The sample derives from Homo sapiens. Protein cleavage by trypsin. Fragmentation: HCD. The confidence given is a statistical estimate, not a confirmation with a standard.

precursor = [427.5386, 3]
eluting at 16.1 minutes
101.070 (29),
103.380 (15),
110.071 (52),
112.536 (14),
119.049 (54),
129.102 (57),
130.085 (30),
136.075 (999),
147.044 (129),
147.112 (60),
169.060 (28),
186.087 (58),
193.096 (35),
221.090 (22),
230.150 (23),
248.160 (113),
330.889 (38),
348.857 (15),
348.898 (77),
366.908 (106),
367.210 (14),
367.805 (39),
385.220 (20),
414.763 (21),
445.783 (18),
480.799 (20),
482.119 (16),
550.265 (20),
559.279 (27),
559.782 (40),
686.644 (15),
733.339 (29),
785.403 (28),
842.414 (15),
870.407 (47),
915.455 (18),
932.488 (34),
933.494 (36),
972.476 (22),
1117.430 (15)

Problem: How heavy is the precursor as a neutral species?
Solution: Applying (m/z − 1.00728) × 3 yields 1279.594 Da.

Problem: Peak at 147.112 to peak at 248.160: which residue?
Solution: Delta = 101.048; match: threonine (T) (residue mass 101.048).

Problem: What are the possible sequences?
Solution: YGQFDREHTK, very strong, 99%

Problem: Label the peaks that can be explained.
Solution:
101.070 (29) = immonium Q,
103.380 (15) = ?,
110.071 (52) = immonium H,
112.536 (14) = ?,
119.049 (54) = ?,
129.102 (57) = y(1)-H2O,
130.085 (30) = y(1)-NH3,
136.075 (999) = immonium Y,
147.044 (129) = ?,
147.112 (60) = y(1),
169.060 (28) = ?,
186.087 (58) = int. GQ,
193.096 (35) = a(2),
221.090 (22) = b(2),
230.150 (23) = y(2)-H2O,
248.160 (113) = y(2),
330.889 (38) = ?,
348.857 (15) = ?,
348.898 (77) = ?,
366.908 (106) = ?,
367.210 (14) = y(3)-H2O,
367.805 (39) = ?,
385.220 (20) = y(3),
414.763 (21) = ?,
445.783 (18) = ?,
480.799 (20) = ?,
482.119 (16) = ?,
550.265 (20) = y(9)-H2O++,
559.279 (27) = y(9)++,
559.782 (40) = ?,
686.644 (15) = ?,
733.339 (29) = ?,
785.403 (28) = y(6),
842.414 (15) = ?,
870.407 (47) = ?,
915.455 (18) = ?,
932.488 (34) = ?,
933.494 (36) = ?,
972.476 (22) = ?,
1117.430 (15) = ?

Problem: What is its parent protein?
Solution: Cadherin-5 (CDH5, P33151), residues 540 to 549.

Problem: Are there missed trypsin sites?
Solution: The sequence shows 1: after R6.

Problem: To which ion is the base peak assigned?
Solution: m/z 136.075 = immonium Y; the immonium ion of tyrosine.